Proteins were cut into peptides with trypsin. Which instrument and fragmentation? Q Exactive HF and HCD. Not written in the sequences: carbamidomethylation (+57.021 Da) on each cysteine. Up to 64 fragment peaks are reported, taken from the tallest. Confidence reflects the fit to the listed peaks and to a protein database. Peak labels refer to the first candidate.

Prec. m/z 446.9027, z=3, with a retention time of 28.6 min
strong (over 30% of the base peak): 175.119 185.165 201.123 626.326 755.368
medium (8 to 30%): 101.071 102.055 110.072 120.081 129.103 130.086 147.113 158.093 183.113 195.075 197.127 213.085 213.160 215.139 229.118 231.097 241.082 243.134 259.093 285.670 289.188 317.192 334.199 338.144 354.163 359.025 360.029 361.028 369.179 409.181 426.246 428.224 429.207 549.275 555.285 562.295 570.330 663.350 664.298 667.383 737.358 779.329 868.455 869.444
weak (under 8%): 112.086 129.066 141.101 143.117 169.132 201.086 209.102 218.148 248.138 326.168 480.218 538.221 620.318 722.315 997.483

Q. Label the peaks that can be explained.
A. 147.113 is y1 | 218.148 is y2 | 289.188 is y3 | 426.246 is y4 | 555.285 is y5 | 626.326 is y6 | 755.368 is y7 | 868.455 is y8 | 213.160 is b2 | 129.103 is y1-H2O | 130.086 is y1-NH3 | 201.123 is y2-NH3 | 737.358 is y7-H2O | 369.179 is y7-H2O++ | 185.165 is a2 | 338.144 is int. AEH | 409.181 is int. AEHA | 102.055 is imm E | 110.072 is imm H

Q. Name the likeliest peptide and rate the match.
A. LVEELEAEHAAK
Estimated confidence: almost certain, 99%
Alternatives: none found

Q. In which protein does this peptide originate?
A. Redoxin domain-containing protein (OGH68_19025, A0ABY6I928), residues 143 to 154.

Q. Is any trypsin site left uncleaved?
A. None.